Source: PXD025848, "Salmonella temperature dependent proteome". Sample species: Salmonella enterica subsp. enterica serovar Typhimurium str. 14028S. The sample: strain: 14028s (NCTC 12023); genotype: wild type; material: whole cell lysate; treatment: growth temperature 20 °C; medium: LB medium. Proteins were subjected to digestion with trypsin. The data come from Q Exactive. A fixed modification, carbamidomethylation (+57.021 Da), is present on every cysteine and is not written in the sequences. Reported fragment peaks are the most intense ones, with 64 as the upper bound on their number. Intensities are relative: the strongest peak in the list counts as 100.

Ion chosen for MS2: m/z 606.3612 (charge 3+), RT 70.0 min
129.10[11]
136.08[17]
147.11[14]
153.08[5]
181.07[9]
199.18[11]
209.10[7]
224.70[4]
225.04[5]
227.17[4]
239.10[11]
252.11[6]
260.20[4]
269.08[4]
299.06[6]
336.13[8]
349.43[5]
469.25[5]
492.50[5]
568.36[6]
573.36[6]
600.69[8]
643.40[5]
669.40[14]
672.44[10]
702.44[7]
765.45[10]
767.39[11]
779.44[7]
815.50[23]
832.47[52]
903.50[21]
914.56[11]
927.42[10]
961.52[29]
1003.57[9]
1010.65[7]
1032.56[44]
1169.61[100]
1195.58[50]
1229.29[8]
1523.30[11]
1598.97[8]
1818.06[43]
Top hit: VRQALTYAVNKEAIIK - 99%
Mods: none | Calculated monoisotopic mass: 1816.0571 Da | Mass error: +2.6 ppm | Cleavages seen: 8 of 15 | Neutral mass: 1816.062 Da
Identified fragments:
147.11	y1 +K
260.20	y2 +I
573.36	y5 +EAI
815.50	y7 +NK
914.56	y8 +V
568.36	b5
669.40	b6 +T
832.47	b7 +Y
903.50	b8 +A
779.44	b14^2
129.10	y1-18
600.69	precursor-17^3
136.08	Imm-Y